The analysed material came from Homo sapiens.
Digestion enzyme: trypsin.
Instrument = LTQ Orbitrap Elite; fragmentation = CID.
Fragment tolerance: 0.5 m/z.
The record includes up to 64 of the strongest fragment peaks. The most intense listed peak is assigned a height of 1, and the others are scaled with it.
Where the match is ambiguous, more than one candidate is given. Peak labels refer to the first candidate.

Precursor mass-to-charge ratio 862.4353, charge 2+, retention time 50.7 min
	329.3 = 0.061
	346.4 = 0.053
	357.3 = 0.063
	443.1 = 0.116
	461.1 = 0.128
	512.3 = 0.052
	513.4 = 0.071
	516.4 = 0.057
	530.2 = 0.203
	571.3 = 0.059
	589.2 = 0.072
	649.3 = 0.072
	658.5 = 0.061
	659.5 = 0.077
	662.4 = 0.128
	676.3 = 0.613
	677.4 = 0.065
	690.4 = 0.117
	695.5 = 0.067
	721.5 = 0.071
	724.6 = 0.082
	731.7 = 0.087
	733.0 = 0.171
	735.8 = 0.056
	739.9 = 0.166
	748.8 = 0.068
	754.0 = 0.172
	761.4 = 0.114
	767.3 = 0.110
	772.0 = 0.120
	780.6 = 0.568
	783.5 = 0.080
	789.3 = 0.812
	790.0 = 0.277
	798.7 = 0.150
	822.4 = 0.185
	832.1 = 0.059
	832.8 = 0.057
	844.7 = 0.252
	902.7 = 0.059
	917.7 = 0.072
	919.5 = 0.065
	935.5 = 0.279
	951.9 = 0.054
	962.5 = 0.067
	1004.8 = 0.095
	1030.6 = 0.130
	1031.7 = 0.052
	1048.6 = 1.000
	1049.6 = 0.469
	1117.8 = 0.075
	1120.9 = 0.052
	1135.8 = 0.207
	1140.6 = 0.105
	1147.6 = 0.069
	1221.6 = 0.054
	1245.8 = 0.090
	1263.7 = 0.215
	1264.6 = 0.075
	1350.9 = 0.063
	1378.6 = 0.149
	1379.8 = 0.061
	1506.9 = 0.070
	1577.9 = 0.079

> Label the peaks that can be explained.
357.3 (b3), 461.1 (y4), 589.2 (y5), 676.3 (y6), 677.4 (y6 iso1), 721.5 (b6), 739.9 (y13-H2O^2), 754.0 (b13^2), 780.6 (b14-H2O^2), 789.3 (y7), 822.4 (b7), 935.5 (b8), 1030.6 (b9-H2O), 1031.7 (b9-H2O iso1), 1048.6 (b9), 1049.6 (b9 iso1), 1117.8 (b10-H2O), 1135.8 (b10), 1140.6 (y10), 1221.6 (y11-H2O), 1245.8 (b11-H2O), 1263.7 (b11), 1264.6 (b11 iso1), 1378.6 (b12), 1506.9 (b13), 1577.9 (b14)

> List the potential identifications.
VQEQVHTLLSQDQAQ [almost certain, 99%]

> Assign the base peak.
The identity of the m/z 1048.6 peak is b9: the first 9 residues (VQEQVHTLL), charge 1+.

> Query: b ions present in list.
b3, b6, b7, b8, b9, b10, b11, b12, b13 and b14.